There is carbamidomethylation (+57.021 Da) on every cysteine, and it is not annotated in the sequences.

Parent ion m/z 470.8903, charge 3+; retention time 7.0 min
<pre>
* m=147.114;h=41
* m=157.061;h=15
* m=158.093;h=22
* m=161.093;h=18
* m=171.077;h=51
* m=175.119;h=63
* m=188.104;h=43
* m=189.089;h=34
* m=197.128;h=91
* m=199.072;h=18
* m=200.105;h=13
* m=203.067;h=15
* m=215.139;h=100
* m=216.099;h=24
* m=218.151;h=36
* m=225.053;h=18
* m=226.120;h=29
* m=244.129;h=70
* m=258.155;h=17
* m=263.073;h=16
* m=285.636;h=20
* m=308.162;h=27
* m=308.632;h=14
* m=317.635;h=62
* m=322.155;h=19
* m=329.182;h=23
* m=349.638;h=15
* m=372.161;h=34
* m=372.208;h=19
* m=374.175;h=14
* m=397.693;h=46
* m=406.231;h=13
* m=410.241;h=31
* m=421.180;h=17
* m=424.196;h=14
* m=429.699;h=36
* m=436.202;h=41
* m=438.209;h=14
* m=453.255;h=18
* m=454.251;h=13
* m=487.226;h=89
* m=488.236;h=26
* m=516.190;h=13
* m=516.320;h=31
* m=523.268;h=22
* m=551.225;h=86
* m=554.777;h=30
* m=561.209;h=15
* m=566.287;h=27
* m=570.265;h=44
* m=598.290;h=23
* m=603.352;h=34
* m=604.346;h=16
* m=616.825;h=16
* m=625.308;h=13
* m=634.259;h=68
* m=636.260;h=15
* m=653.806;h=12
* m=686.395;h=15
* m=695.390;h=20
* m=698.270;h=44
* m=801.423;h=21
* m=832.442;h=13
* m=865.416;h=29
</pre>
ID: NTSDKDM[Oxidation]SGLQAK (confidence 0.99)
Modifications: oxidation on M7
Chemical formula: C55H95N17O24S
Bonds covered: 7 of 12
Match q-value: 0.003
Precursor neutral mass: 1409.649 Da
Order not shown by the fragments: N1-T2, D4-K5, D6-M7, G9-Q11
Identified fragments: 188.10 is a2; 147.11 is y1; 218.15 is y2; 603.35 is y6; 516.32 is y5; 554.78 is y10++; 865.42 is y8; 566.29 is y11-CH4SO++; 216.10 is b2; 598.29 is y11++; 329.18 is y3-NH3; 199.07 is b2-NH3

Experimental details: Peptides were produced with trypsin as the protease. Fragmentation was carried out by HCD, with Orbitrap Exploris 240 as the instrument.